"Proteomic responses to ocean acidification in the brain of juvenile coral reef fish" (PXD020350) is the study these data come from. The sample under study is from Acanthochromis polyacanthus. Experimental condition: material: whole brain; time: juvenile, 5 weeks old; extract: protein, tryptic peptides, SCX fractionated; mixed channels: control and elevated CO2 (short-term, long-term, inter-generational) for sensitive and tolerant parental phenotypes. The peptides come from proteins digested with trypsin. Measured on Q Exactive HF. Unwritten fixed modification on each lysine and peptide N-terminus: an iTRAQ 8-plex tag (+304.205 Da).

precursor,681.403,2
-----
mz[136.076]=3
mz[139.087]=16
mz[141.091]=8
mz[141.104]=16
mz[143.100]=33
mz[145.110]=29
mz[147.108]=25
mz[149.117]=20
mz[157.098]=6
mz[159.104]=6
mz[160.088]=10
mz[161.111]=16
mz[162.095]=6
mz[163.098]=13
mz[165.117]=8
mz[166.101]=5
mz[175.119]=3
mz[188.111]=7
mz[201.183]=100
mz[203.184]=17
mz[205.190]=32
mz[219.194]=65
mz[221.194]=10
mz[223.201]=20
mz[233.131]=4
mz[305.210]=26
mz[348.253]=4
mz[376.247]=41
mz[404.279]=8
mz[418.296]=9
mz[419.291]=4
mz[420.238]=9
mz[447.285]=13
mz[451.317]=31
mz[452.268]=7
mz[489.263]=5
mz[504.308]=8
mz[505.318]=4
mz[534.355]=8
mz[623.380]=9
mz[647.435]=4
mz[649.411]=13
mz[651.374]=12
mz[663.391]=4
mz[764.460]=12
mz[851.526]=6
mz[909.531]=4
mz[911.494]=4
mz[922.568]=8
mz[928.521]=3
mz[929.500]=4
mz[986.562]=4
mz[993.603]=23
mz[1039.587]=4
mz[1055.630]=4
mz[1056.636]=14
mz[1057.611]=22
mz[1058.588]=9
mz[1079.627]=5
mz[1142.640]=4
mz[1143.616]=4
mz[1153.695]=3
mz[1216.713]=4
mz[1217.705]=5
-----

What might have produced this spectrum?
AAGFLM(ox)K
Assignment confidence: almost certain, 99%

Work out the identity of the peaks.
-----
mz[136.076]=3 ?
mz[139.087]=16 ?
mz[141.091]=8 ?
mz[141.104]=16 ?
mz[143.100]=33 ?
mz[145.110]=29 ?
mz[147.108]=25 ?
mz[149.117]=20 ?
mz[157.098]=6 ?
mz[159.104]=6 ?
mz[160.088]=10 ?
mz[161.111]=16 ?
mz[162.095]=6 ?
mz[163.098]=13 ?
mz[165.117]=8 ?
mz[166.101]=5 ?
mz[175.119]=3 ?
mz[188.111]=7 ?
mz[201.183]=100 ?
mz[203.184]=17 ?
mz[205.190]=32 ?
mz[219.194]=65 ?
mz[221.194]=10 ?
mz[223.201]=20 ?
mz[233.131]=4 ?
mz[305.210]=26 tag ion
mz[348.253]=4 a1
mz[376.247]=41 b1
mz[404.279]=8 ?
mz[418.296]=9 ?
mz[419.291]=4 a2
mz[420.238]=9 ?
mz[447.285]=13 b2
mz[451.317]=31 y1
mz[452.268]=7 ?
mz[489.263]=5 ?
mz[504.308]=8 b3
mz[505.318]=4 ?
mz[534.355]=8 y2-CH4SO
mz[623.380]=9 a4
mz[647.435]=4 y3-CH4SO
mz[649.411]=13 ?
mz[651.374]=12 b4
mz[663.391]=4 ?
mz[764.460]=12 b5
mz[851.526]=6 y5-CH4SO
mz[909.531]=4 ?
mz[911.494]=4 b6
mz[922.568]=8 y6-CH4SO
mz[928.521]=3 ?
mz[929.500]=4 ?
mz[986.562]=4 y6
mz[993.603]=23 ?
mz[1039.587]=4 ?
mz[1055.630]=4 ?
mz[1056.636]=14 ?
mz[1057.611]=22 ?
mz[1058.588]=9 ?
mz[1079.627]=5 ?
mz[1142.640]=4 ?
mz[1143.616]=4 ?
mz[1153.695]=3 ?
mz[1216.713]=4 ?
mz[1217.705]=5 ?
-----